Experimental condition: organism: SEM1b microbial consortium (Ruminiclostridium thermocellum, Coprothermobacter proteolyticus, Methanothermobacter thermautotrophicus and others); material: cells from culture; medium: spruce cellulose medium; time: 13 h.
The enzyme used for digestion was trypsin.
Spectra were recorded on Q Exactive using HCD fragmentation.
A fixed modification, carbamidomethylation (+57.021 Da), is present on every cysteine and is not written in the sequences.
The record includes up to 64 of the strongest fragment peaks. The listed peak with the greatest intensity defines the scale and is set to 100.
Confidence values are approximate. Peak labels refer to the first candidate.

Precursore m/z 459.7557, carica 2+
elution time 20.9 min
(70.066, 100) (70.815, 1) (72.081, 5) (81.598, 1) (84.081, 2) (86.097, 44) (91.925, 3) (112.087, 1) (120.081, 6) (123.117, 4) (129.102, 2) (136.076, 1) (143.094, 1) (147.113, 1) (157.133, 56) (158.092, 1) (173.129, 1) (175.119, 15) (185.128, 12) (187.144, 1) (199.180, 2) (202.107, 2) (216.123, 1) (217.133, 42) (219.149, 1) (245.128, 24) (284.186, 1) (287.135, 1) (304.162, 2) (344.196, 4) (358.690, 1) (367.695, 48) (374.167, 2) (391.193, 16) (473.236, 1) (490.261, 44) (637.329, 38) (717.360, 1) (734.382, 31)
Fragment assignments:
immonium P 70.066
immonium V 72.081
immonium L/I 86.097
immonium R-NH3 112.087
immonium F 120.081
a2 157.133
y1-NH3 158.092
y1 175.119
b2 185.128
int PF-CO 217.133
int PF 245.128
y2-NH3 287.135
y2 304.162
int PFV 344.196
y6-H2O^2 358.690
y6^2 367.695
y3-NH3 374.167
y3 391.193
y4-NH3 473.236
y4 490.261
y5 637.329
y6-NH3 717.360
y6 734.382
Assignment: ALPFVSER
Certainty: 0.99
Molecular formula: C42H67N11O12
Theoretical neutral mass: 917.4971 Da
Matched intensity: 95%
Backbone bonds with an ion: 6 of 7
Protein match: Glucose-6-phosphate isomerase (pgi, A3DBX9)
Neutral mass: 917.497 Da